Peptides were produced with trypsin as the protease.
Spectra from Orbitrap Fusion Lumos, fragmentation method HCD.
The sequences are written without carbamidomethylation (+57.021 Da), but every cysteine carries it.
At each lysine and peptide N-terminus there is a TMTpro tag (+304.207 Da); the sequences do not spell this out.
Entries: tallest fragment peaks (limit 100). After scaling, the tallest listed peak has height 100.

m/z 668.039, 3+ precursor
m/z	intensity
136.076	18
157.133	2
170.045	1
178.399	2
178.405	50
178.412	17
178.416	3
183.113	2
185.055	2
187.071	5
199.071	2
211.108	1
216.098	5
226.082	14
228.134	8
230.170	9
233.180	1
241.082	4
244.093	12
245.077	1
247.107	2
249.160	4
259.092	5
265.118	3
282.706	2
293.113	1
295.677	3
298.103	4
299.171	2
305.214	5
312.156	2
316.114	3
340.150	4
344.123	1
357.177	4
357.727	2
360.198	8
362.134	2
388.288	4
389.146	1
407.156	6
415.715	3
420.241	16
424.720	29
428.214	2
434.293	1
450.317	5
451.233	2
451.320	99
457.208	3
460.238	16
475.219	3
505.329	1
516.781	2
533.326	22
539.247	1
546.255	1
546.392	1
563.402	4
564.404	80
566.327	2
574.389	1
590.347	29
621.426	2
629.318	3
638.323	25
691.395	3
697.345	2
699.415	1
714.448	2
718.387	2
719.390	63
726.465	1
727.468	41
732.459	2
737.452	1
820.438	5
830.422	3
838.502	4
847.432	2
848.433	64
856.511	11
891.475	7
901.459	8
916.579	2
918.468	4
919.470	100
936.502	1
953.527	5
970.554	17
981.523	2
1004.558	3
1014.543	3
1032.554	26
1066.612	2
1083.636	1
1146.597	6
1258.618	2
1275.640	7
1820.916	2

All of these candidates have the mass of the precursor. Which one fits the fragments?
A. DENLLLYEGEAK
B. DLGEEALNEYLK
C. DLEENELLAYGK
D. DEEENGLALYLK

Answer B: DLGEEALNEYLK. Number of matched b and y ions: 2 for A, 16 for B, 3 for C and 6 for D.

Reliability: confident
Interpreted peaks:
136.076: imm Y
187.071: GE internal
216.098: NE-CO internal
226.082: NE-H2O internal
228.134: LN internal
241.082: EE-H2O internal
244.093: NE internal
259.092: EE internal
265.118: EY-CO internal
282.706: y2 2+
293.113: EY internal
298.103: GEE-H2O internal
299.171: ALN internal
305.214: intact tag
316.114: GEE internal
357.177: LNE internal
389.146: NEY-H2O internal
407.156: NEY internal
420.241: b1
428.214: EALN internal
434.293: y1-NH3
451.320: y1
505.329: a2
533.326: b2
546.392: y2-H2O
564.404: y2
590.347: b3
691.395: a4
719.390: b4
727.468: y3
820.438: a5
830.422: b5-H2O
838.502: y4-H2O
848.433: b5
856.511: y4
891.475: a6
901.459: b6-H2O
919.470: b6
953.527: y5-NH3
970.554: y5
1004.558: a7
1014.543: b7-H2O
1032.554: b7
1066.612: y6-NH3
1083.636: y6
1146.597: b8
1258.618: b9-NH3
1275.640: b9